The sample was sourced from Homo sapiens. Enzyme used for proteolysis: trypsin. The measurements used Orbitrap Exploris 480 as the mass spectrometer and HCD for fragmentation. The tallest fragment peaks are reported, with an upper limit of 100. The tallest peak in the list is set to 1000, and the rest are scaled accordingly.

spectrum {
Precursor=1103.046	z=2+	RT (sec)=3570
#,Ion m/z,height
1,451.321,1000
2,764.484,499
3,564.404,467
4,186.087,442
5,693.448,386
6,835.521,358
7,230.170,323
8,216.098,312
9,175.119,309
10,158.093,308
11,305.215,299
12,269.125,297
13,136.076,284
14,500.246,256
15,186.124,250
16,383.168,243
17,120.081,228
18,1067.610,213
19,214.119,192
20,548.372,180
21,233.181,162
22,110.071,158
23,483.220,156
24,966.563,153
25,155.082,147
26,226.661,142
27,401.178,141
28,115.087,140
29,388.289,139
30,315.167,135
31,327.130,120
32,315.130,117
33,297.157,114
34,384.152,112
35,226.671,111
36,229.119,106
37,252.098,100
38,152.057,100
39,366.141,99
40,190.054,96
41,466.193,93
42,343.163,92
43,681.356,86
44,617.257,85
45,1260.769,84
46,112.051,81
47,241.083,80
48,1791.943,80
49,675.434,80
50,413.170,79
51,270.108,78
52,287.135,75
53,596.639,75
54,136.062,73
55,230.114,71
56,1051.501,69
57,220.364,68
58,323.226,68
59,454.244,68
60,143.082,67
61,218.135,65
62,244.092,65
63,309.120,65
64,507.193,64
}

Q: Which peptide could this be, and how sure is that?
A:
* NATNVEQSFM(+15.99)TMAAEIK(+304.21)	secure

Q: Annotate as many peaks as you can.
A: 451.321: y1 +K(+304.21); 564.404: y2 +I; 693.448: y3 +E; 764.484: y4 +A; 835.521: y5 +A; 966.563: y6 +M; 1067.610: y7 +T; 681.356: y9++ +FM(+15.99); 186.087: b2 +NA; 287.135: b3 +T; 401.178: b4 +N; 500.246: b5 +V; 675.434: y3-H2O; 269.125: b3-H2O; 270.108: b3-NH3; 383.168: b4-H2O; 384.152: b4-NH3; 483.220: b5-NH3; 158.093: a2; 115.087: int. AA-CO; 143.082: int. AA; 186.124: int. NV-CO; 214.119: int. NV; 216.098: int. TN; 229.119: int. VE; 297.157: int. TNV-H2O; 315.167: int. TNV; 343.163: int. NVE; 120.081: Imm-F; 305.215: cleaved tag

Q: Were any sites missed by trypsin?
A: Missed cleavages: none.

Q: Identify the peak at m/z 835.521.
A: Identity of m/z 835.521: y5 - the last 5 residues (AAEIK), charge 1+.